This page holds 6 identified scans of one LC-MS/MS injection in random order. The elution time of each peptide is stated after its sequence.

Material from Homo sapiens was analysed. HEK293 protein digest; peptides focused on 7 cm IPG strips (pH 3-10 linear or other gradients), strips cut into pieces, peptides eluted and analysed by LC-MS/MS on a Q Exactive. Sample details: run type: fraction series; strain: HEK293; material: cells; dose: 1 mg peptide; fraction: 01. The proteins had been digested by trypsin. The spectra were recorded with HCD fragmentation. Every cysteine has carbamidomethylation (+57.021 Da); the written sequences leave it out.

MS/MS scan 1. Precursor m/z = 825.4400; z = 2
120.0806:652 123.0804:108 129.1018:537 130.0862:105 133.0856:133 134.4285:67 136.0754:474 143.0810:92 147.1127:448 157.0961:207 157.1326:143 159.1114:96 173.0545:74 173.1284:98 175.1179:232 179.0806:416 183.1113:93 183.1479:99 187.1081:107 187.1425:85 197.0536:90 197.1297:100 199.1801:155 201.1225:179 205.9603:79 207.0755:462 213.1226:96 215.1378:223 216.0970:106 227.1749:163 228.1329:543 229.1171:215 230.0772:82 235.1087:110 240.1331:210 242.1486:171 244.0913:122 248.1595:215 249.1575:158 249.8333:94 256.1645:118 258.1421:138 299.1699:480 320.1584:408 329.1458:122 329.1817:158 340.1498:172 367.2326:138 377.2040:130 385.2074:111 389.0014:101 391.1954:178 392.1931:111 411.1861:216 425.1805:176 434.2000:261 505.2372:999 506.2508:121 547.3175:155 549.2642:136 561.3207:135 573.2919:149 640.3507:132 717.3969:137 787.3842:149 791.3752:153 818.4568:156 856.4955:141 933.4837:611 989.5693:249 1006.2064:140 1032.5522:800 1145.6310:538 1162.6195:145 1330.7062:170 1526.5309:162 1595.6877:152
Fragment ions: {"147.1127": "y1 +K", "248.1595": "y2 +T", "377.2040": "y3 +E", "561.3207": "y5 +AL", "818.4568": "y8 +SAV", "933.4837": "y9 +D", "1032.5522": "y10 +V", "1145.6310": "y11 +L", "1330.7062": "y13 +NA", "207.0755": "b1 +[+43.0058]-Y", "320.1584": "b2 +L", "434.2000": "b3 +N", "505.2372": "b4 +A", "129.1018": "y1-H2O", "130.0862": "y1-NH3", "179.0806": "a1", "240.1331": "int SAV-H2O", "242.1486": "int AVA", "258.1421": "int SAV", "299.1699": "int LNA", "329.1817": "int SAVA", "136.0754": "Imm-Y"}
What it could be:
#1 [+43.0058]-YLNALVDSAVALETK 99%
Elution time: 186.8 minutes

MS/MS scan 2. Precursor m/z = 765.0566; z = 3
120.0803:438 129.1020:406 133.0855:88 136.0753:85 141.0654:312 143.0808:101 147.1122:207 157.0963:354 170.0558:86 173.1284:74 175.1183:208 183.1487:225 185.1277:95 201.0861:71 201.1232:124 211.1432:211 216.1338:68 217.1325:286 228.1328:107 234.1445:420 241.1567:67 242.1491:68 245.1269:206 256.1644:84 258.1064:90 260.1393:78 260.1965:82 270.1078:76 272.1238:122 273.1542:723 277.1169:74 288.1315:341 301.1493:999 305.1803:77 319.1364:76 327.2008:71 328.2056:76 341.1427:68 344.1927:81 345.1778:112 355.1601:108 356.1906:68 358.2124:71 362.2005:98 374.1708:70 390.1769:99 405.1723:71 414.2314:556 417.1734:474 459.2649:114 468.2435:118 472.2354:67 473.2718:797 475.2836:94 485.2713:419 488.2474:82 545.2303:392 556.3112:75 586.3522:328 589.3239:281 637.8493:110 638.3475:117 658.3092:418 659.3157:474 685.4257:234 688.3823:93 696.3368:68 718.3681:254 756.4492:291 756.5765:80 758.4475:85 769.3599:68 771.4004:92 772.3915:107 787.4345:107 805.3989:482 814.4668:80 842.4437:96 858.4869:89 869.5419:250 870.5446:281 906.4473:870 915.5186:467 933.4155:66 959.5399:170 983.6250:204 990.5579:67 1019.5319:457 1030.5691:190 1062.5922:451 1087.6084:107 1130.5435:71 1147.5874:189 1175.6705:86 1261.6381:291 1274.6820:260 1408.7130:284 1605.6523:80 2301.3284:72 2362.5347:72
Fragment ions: {"147.1122": "y1 +K", "234.1445": "y2 +S", "362.2005": "y3 +Q", "475.2836": "y4 +L", "589.3239": "y5 +N", "718.3681": "y6 +E", "805.3989": "y7 +S", "906.4473": "y8 +T", "1019.5319": "y9 +L", "1147.5874": "y10 +Q", "1261.6381": "y11 +N", "1408.7130": "y12 +F", "301.1493": "b3 +[+43.0058]-SGI", "414.2314": "b4 +L", "485.2713": "b5 +A", "556.3112": "b6 +A", "772.3915": "b8 +ES", "129.1020": "y1-H2O", "216.1338": "y2-H2O", "344.1927": "y3-H2O", "345.1778": "y3-NH3", "696.3368": "y12-NH3(2+)", "170.0558": "b2-H2O", "273.1542": "a3", "256.1644": "int LAA", "272.1238": "int AAE", "356.1906": "int NQL", "390.1769": "int FNQ", "120.0803": "Imm-F"}
What it could be:
#1 [+43.0058]-SGILAAESIFNQLTSENLQSK 99%
Elution time: 191.9 minutes

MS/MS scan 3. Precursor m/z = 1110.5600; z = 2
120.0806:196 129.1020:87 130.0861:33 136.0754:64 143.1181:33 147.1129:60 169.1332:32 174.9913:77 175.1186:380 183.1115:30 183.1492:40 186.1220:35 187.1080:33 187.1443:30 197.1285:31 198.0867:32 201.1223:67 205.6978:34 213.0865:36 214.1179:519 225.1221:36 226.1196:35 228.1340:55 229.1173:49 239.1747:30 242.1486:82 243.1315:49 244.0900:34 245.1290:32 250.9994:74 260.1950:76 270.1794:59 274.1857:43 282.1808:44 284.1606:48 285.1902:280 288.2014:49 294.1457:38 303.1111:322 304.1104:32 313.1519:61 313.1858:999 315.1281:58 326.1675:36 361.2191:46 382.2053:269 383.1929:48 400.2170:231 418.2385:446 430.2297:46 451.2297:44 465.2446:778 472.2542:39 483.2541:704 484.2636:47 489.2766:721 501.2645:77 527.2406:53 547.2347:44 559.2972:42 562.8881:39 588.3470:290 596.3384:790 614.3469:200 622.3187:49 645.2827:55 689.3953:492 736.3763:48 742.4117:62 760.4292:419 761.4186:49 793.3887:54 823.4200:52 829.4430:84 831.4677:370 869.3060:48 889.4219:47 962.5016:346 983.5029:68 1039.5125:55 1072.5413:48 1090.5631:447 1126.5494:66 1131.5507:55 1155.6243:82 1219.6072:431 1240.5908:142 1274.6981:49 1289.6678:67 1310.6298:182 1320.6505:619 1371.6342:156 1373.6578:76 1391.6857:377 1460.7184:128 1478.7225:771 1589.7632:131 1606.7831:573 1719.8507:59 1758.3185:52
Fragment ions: {"175.1186": "y1 +R", "274.1857": "y2 +V", "361.2191": "y3 +S", "418.2385": "y4 +G", "489.2766": "y5 +A", "588.3470": "y6 +V", "689.3953": "y7 +T", "760.4292": "y8 +A", "831.4677": "y9 +A", "962.5016": "y10 +M", "1090.5631": "y11 +Q", "1219.6072": "y12 +E", "1320.6505": "y13 +T", "1391.6857": "y14 +A", "1478.7225": "y15 +S", "1606.7831": "y16 +Q", "1719.8507": "y17 +L", "214.1179": "b2 +[+43.0058]-GL", "313.1858": "b3 +V", "400.2170": "b4 +S", "501.2645": "b5 +T", "614.3469": "b6 +L", "742.4117": "b7 +Q", "829.4430": "b8 +S", "1460.7184": "b14", "472.2542": "y5-NH3", "1072.5413": "y11-H2O", "1589.7632": "y16-NH3", "382.2053": "b4-H2O", "483.2541": "b5-H2O", "596.3384": "b6-H2O", "983.5029": "b10-H2O", "1371.6342": "b13-H2O", "186.1220": "a2", "285.1902": "a3", "183.1115": "int TV-H2O", "187.1080": "int VS", "201.1223": "int TV", "228.1340": "int VAG", "242.1486": "int LQ", "430.2297": "int STLQ"}
What it could be:
#1 [+43.0058]-GLVSTLQSATEQMAATVAGSVR 99%
Elution time: 198.8 minutes

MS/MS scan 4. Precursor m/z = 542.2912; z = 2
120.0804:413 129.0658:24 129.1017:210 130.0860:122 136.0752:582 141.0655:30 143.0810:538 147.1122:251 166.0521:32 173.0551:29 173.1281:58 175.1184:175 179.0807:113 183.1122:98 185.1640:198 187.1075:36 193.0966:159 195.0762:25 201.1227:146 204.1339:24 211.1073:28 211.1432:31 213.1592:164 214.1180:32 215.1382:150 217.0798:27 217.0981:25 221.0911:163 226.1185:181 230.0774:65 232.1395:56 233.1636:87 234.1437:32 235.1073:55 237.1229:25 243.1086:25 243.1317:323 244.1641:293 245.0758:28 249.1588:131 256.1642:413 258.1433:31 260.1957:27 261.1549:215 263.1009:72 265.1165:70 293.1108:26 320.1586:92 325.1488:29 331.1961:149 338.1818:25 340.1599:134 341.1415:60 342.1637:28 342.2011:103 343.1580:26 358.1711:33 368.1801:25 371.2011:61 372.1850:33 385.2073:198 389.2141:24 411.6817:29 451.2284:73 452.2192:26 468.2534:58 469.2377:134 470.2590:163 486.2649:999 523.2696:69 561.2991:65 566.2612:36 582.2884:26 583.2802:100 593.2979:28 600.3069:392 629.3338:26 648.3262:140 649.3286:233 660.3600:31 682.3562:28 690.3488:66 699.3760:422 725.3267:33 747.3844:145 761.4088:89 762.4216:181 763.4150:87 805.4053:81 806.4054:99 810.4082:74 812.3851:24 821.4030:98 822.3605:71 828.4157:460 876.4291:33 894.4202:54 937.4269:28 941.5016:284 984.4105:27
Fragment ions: {"147.1122": "y1 +K", "261.1549": "y2 +N", "389.2141": "y3 +Q", "486.2649": "y4 +P", "600.3069": "y5 +N", "699.3760": "y6 +V", "828.4157": "y7 +E", "941.5016": "y8 +L", "143.0810": "b1 +[+43.0058]-V", "256.1642": "b2 +L", "385.2073": "b3 +E", "129.1017": "y1-H2O", "130.0860": "y1-NH3", "371.2011": "y3-H2O", "372.1850": "y3-NH3", "468.2534": "y4-H2O", "469.2377": "y4-NH3", "583.2802": "y5-NH3", "682.3562": "y6-NH3", "810.4082": "y7-H2O", "806.4054": "b7-NH3", "214.1180": "int VN", "215.1382": "int LE-CO", "226.1185": "int PQ", "243.1086": "int QN", "243.1317": "int LE", "325.1488": "int EVN-H2O", "340.1599": "int NPQ", "342.2011": "int LEV", "343.1580": "int EVN"}
What it could be:
#1 [+43.0058]-VLEVNPQNK 99%
Elution time: 37.1 minutes

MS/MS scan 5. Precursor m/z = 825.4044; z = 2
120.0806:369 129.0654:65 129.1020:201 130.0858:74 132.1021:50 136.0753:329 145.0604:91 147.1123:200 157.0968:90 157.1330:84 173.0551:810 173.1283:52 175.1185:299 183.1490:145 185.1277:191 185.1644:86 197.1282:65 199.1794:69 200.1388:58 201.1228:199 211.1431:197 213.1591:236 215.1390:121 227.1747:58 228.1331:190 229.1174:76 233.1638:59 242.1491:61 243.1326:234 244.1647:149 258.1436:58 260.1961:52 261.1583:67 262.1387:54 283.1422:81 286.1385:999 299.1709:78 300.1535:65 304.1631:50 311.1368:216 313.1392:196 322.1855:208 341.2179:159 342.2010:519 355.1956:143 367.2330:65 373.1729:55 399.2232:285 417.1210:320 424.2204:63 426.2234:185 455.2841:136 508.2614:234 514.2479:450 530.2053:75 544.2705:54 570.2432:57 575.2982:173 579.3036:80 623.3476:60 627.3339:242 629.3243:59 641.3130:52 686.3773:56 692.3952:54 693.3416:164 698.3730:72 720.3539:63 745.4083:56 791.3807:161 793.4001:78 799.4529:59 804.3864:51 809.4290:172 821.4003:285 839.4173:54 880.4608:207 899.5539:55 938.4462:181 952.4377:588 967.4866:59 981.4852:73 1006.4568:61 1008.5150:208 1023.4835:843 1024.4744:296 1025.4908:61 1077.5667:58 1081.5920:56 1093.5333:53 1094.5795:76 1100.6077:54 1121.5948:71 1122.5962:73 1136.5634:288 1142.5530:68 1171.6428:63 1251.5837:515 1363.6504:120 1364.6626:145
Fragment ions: {"175.1185": "y1 +R", "322.1855": "y2 +F", "508.2614": "y3 +W", "579.3036": "y4 +A", "693.3416": "y5 +N", "821.4003": "y6 +Q", "952.4377": "y7 +M", "1023.4835": "y8 +A", "1136.5634": "y9 +L", "1251.5837": "y10 +D", "1364.6626": "y11 +L", "173.0551": "b1 +[+43.0058]-E", "286.1385": "b2 +L", "399.2232": "b3 +L", "514.2479": "b4 +D", "627.3339": "b5 +L", "698.3730": "b6 +A", "1142.5530": "b10", "804.3864": "y6-NH3", "1006.4568": "y8-NH3", "145.0604": "a1", "258.1436": "a2", "157.1330": "int LA-CO", "185.1277": "int LA", "199.1794": "int LL-CO", "201.1228": "int LD-CO", "227.1747": "int LL", "229.1174": "int LD", "300.1535": "int DLA", "342.2010": "int LLD", "455.2841": "int LLDL", "120.0806": "Imm-F"}
What it could be:
#1 [+43.0058]-ELLDLAMQNAWFR 99%
Elution time: 189.6 minutes

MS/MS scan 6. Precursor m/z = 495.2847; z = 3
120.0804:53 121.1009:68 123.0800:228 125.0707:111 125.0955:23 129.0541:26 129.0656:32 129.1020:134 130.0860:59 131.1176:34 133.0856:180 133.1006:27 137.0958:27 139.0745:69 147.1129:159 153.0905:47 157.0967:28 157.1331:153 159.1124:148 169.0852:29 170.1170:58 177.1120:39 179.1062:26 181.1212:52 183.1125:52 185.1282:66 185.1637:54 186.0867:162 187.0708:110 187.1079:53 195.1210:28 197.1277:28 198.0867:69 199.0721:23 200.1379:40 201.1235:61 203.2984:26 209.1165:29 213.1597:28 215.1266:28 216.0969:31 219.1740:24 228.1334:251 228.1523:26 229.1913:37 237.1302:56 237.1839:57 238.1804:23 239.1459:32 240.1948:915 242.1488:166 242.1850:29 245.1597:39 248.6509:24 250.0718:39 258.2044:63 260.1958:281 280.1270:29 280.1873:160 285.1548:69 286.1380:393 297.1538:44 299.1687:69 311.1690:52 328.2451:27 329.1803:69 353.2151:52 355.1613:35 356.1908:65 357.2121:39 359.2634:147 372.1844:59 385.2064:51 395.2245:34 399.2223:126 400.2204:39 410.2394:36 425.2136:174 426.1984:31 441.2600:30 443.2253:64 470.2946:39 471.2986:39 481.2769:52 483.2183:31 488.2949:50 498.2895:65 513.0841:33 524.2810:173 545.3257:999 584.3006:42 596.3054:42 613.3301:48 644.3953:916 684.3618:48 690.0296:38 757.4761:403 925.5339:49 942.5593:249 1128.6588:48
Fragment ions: {"147.1129": "y1 +K", "260.1958": "y2 +L", "359.2634": "y3 +V", "545.3257": "y5 +GE", "644.3953": "y6 +V", "757.4761": "y7 +I", "942.5593": "y9 +GQ", "1128.6588": "y11 +SV", "228.1334": "b2 +[+43.0058]-AL", "356.1908": "b3 +Q", "443.2253": "b4 +S", "129.1020": "y1-H2O", "130.0860": "y1-NH3", "242.1850": "y2-H2O", "470.2946": "y4-H2O", "925.5339": "y9-NH3", "425.2136": "b4-H2O", "426.1984": "b4-NH3", "524.2810": "b5-H2O", "200.1379": "a2", "157.0967": "int VG", "159.1124": "int SV-CO", "185.1637": "int IV-CO", "186.0867": "int GQ", "187.0708": "int GE", "187.1079": "int SV", "198.0867": "int QS-H2O", "213.1597": "int IV", "216.0969": "int QS", "242.1488": "int LQ", "285.1548": "int VGQ", "286.1380": "int VGE", "299.1687": "int GQI", "311.1690": "int LQS-H2O", "329.1803": "int LQS", "372.1844": "int QSVG", "385.2064": "int VGEV", "399.2223": "int IVGE"}
What it could be:
#1 [+43.0058]-ALQSVGQIVGEVLK 99%
Elution time: 187.9 minutes